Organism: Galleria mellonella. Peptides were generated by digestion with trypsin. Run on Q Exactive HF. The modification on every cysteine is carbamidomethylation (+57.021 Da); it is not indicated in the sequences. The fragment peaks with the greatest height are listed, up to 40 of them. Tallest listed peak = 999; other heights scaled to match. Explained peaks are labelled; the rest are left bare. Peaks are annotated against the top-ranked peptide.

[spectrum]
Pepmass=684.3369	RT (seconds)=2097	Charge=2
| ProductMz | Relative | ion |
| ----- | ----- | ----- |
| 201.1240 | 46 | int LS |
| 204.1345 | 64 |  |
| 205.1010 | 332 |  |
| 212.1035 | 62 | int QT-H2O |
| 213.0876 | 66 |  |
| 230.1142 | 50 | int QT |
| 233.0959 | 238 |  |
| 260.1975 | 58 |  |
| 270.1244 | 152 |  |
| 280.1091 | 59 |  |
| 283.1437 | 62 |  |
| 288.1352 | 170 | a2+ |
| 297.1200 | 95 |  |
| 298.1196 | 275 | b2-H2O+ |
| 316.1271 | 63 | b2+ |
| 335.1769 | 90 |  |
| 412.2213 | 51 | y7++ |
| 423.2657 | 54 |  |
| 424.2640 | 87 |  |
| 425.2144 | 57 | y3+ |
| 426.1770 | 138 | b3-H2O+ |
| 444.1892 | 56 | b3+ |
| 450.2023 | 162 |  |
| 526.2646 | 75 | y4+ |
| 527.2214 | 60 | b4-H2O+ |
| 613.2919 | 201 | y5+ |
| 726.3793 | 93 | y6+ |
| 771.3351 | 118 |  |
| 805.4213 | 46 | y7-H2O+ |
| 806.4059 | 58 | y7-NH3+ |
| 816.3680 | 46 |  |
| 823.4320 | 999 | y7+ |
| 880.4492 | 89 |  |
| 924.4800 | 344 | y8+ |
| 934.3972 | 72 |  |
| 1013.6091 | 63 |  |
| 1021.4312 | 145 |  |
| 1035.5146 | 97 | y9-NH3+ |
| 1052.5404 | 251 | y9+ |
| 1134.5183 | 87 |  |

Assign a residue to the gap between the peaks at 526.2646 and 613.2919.
Taking the difference yields 87.0273, in agreement with serine (S), residue mass 87.0320.

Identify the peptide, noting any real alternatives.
{"EWQTPLSTSYR": 0.99}

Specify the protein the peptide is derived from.
Lysosome-associated membrane glycoprotein 5 (LOC113517673, A0ABM3MZI3), residues 232 to 242.

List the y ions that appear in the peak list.
y3, y4, y5, y6, y7, y8 and y9.

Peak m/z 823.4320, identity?
That peak, m/z 823.4320, is y7+: the last 7 residues (PLSTSYR), charge 1+.

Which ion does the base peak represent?
At m/z 823.4320 the ion is y7+, which denotes the last 7 residues (PLSTSYR), charge 1+.